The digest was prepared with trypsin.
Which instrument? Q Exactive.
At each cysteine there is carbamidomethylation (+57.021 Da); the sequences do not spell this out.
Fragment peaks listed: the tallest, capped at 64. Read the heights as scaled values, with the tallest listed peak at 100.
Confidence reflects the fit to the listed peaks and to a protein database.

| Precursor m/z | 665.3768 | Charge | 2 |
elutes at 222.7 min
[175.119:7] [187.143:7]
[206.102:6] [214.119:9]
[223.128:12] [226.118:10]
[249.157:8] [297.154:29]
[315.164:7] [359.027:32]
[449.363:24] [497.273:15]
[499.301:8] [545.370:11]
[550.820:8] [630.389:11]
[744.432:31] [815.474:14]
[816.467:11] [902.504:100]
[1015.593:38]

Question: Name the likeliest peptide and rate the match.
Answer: AAATISANASAIIR (prob. 0.99)

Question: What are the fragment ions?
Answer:
y1+ 175.119
b3+ 214.119
b4-H2O+ 297.154
b4+ 315.164
b6-H2O+ 497.273
y10-H2O++ 499.301
y6+ 630.389
y7+ 744.432
y8+ 815.474
y9+ 902.504
y10+ 1015.593